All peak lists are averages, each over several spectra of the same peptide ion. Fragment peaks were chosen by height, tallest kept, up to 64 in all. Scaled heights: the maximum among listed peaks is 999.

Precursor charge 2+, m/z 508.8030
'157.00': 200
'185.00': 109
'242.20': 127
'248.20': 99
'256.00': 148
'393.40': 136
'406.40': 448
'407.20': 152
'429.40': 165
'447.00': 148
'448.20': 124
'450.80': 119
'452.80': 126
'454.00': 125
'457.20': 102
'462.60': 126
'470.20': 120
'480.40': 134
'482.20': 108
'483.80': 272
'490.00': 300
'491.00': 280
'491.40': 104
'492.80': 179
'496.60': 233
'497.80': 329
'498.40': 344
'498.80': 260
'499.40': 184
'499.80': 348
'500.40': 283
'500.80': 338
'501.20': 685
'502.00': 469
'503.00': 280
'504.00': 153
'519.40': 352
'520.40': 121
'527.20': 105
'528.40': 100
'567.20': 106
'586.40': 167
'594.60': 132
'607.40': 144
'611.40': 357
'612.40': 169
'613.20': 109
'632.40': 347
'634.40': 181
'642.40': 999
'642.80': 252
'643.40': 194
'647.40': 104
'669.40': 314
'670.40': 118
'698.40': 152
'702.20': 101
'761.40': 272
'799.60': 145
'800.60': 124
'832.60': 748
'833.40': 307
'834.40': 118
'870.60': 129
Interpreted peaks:
m/z 248.20: y2
m/z 406.40: y4
m/z 519.40: y5
m/z 632.40: y6
m/z 761.40: y7
m/z 832.60: y8
m/z 185.00: b2
m/z 498.40: b5
m/z 611.40: b6
m/z 698.40: b7
m/z 870.60: b9
m/z 480.40: b5-H2O
m/z 499.80: prec-H2O²⁺
m/z 407.20: y4 isotope
m/z 520.40: y5 isotope
m/z 612.40: b6 isotope
m/z 833.40: y8 isotope
Possible peptides:
* ALAELISATK, confident
Modifications: none
Formula: C45H81N11O15
Calculated monoisotopic mass: 1015.5914 Da
Bonds covered: 8 of 9
Order taken from the database: A1-L2

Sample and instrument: The sample under study is from Danio rerio. The spectra were recorded with CID fragmentation. Fragment masses are of low resolution, good to about 0.5 m/z.